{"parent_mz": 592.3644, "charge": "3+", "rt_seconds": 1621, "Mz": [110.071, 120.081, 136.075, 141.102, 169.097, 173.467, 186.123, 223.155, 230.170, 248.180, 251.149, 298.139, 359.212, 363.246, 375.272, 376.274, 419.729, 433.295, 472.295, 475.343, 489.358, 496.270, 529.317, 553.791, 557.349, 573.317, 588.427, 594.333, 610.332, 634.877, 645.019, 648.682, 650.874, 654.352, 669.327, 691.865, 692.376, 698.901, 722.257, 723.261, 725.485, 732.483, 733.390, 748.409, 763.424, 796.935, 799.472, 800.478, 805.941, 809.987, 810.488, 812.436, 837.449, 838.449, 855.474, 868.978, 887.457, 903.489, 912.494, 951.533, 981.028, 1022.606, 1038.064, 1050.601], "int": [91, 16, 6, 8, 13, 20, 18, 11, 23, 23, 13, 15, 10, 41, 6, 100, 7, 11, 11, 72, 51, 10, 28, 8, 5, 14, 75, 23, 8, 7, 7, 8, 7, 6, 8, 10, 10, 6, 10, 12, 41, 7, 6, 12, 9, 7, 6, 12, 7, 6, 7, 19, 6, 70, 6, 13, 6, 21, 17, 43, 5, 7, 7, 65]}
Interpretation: [TMT6plex]-ELGPPDLVHLVK[TMT6plex]
Probability correct: 99%
Close rivals: none
Modified residues: a TMT 6/10/11-plex tag on the N-terminus and a TMT 6/10/11-plex tag on K12
Molecular formula: C77[13C]8H141N17[15N]2O21
Monoisotopic mass: 1774.0759 Da
Bonds covered: 9 of 11
Source protein: Bud site selection protein (CTHT_0035890, G0S724)
Residues: 30-41
Organism: Chaetomium thermophilum
Fragment assignments: 110.071 imm(H) | 223.155 internal-HL-CO | 230.170 intact tag | 251.149 internal-HL | 359.212 b1+ | 363.246 y4++ | 376.274 y1+ | 472.295 b2+ | 475.343 y2+ | 529.317 b3+ | 588.427 y3+ | 594.333 b9++ | 650.874 b10++ | 725.485 y4+ | 838.449 b6+ | 951.533 b7+ | 1022.606 a8+ | 1050.601 b8+

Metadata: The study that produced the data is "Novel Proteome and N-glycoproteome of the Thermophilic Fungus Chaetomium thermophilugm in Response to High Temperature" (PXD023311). The sample originates from Thermochaetoides thermophila. Recorded for this sample: strain: CGMCC 3.17990; material: mycelium; medium: CCM medium; time: 3 days growth; temperature: 30, 50 and 55 °C mixed in one TMT set; fraction: 7. The protein sample was treated with trypsin for digestion. Instrument: Q Exactive Plus, HCD.